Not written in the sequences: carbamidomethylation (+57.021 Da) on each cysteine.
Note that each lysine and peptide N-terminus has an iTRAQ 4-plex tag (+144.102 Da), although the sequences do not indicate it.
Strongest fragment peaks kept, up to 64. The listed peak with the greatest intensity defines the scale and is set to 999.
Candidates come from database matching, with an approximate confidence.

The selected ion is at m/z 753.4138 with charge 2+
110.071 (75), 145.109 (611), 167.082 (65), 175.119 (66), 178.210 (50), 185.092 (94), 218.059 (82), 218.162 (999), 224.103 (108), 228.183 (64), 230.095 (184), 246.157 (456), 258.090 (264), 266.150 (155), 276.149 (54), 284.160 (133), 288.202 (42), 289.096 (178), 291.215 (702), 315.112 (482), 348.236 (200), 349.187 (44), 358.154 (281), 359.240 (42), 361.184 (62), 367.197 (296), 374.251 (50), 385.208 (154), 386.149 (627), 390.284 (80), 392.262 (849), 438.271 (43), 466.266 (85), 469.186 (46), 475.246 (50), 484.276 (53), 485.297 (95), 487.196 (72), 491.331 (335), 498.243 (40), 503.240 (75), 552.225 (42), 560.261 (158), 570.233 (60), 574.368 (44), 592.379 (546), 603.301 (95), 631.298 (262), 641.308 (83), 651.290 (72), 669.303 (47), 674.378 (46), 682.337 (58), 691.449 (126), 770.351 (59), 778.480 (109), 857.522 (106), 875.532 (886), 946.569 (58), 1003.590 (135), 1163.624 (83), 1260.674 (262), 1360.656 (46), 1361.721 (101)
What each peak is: {"whole tag": 145.11, "internal PS-H2O": 167.08, "internal PS": 185.09, "internal CG": 218.06, "a1": 218.16, "internal PC-CO": 230.10, "b1": 246.16, "internal PC": 258.09, "internal PSV-H2O": 266.15, "internal PSV": 284.16, "internal CGA": 289.10, "y1": 291.22, "internal PCG": 315.11, "y2-H2O": 374.25, "internal PSVT": 385.21, "internal PCGA": 386.15, "y2": 392.26, "y7²⁺": 438.27, "a3": 475.25, "internal PSVTV": 484.28, "y3": 491.33, "b3": 503.24, "b4": 560.26, "internal PCGAPS": 570.23, "y4-H2O": 574.37, "y4": 592.38, "a5": 603.30, "b5": 631.30, "y5": 691.45, "y6": 778.48, "y7-H2O": 857.52, "y7": 875.53, "y8": 946.57, "y9": 1003.59, "y10": 1163.62, "y11": 1260.67}
Suggested sequence: TPCGAPSVTVTK
Match probability: 99%
PTMs: only the fixed ones
Formula: C59[13C]6H112N16[15N]2O20S
Monoisotopic mass: 1504.8163 Da
Explained intensity: 80%
Source protein: Outer dense fiber protein 2 (Odf2, A3KGV1)
Protein positions: 31-42
Species: Mus musculus
Precursor neutral mass: 1504.813 Da

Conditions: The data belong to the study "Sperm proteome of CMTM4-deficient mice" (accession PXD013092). organism=Mus musculus. The sample was digested using trypsin. Acquisition instrument: Q Exactive.